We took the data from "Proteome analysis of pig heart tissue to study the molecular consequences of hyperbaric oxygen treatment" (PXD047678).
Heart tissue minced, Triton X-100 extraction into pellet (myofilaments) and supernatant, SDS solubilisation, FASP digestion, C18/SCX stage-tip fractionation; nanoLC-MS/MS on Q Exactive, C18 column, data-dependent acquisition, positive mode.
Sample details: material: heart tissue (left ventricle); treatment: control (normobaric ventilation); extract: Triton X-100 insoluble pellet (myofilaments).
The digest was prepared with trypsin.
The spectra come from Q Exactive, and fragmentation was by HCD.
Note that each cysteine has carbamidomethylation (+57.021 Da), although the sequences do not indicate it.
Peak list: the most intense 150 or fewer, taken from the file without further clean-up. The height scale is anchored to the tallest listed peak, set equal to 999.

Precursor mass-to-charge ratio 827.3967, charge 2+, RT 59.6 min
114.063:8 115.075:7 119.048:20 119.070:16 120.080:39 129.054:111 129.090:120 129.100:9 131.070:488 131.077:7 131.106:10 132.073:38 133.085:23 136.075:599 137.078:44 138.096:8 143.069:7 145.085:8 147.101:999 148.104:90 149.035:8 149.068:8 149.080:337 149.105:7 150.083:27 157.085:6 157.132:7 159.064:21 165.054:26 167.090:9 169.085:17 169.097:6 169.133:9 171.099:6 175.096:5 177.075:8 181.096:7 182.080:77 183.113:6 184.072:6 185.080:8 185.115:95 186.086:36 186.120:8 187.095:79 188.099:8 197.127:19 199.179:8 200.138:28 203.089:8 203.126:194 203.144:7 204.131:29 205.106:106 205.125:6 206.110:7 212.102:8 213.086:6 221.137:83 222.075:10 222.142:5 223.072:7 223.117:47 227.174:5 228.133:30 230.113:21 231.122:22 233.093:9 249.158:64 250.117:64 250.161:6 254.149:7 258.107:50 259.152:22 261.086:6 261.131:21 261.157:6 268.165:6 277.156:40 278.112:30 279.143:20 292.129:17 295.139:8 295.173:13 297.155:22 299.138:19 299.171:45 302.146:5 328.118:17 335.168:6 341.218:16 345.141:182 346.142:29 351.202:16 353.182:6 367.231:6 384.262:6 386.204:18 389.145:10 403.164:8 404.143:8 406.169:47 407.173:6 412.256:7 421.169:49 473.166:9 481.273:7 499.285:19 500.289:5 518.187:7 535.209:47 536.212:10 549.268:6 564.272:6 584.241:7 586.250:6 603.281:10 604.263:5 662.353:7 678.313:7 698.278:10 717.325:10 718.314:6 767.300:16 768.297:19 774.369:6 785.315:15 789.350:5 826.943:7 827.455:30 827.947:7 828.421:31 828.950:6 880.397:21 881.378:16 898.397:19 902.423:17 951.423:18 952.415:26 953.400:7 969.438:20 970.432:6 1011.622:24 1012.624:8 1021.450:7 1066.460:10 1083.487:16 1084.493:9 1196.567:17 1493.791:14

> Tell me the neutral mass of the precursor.
In daltons, 1652.779, from (m/z − 1.00728) × 2.

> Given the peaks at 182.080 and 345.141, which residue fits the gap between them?
The separation is 163.061, consistent with tyrosine (Y) at residue mass 163.063.

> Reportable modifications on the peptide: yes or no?
No, none to report.

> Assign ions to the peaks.
  136.08 imm Y
  137.08 imm Y isotope
  182.08 y1
  250.12 a2
  261.09 b2-NH3
  278.11 b2
  299.17 internal LAN
  341.22 internal NII
  345.14 y2
  346.14 y2 isotope
  386.20 internal SLAN
  389.15 b3-NH3
  403.16 internal YQE-H2O
  406.17 b3
  407.17 b3 isotope
  412.26 internal LANI
  421.17 internal YQE
  518.19 b4-NH3
  535.21 b4
  536.21 b4 isotope
  698.28 b5
  767.30 b6-H2O
  768.30 b6-NH3
  785.32 b6
  880.40 b7-H2O
  881.38 b7-NH3
  898.40 b7
  951.42 b8-H2O
  952.42 b8-NH3
  969.44 b8
  1066.46 b9-NH3
  1083.49 b9
  1084.49 b9 isotope
  1196.57 b10

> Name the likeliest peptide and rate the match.
NYQEYSLANIIYY
Reliability: secure

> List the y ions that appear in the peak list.
y1 and y2.

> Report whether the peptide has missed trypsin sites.
No missed sites.

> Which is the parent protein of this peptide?
ATP synthase subunit gamma (ATP5C1, A0A0B8RW24), residues 228 to 240.